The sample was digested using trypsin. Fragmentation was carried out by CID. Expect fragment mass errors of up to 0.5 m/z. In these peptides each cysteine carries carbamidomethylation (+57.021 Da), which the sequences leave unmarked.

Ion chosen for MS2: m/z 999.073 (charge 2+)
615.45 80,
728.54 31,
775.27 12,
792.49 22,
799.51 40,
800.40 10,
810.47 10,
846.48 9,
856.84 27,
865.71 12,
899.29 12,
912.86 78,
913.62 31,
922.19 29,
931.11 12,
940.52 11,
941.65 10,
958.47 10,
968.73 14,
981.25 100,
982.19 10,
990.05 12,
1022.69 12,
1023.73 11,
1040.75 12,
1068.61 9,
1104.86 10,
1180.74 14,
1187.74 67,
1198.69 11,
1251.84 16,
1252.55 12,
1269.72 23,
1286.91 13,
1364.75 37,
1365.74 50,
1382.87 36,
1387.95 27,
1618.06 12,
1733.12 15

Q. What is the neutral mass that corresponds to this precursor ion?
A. Multiplying (m/z − 1.00728) by 2 gives a neutral mass of 1996.131 Da.

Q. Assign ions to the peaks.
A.
mz,ion
615.45,y5
912.86,y8
1187.74,y10
799.51,y7
1364.75,b12-H2O
1382.87,b12
728.54,y6
922.19,b16²⁺
1387.95,y12
1269.72,b11
792.49,b7-H2O
1733.12,y15
1180.74,b10-H2O
1286.91,y11
865.71,b15²⁺
1618.06,y14
990.05,prec-H2O²⁺
1040.75,y9
940.52,b8-NH3
1198.69,b10
810.47,b7
800.40,y7 M+1
1068.61,b9-NH3

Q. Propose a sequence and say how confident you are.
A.
* QK(+8.01)DTETVFQLALPHLIK(+8.01) [99%]

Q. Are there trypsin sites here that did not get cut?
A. It has none.

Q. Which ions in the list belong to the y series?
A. y5, y6, y7, y8, y9, y10, y11, y12, y14 and y15.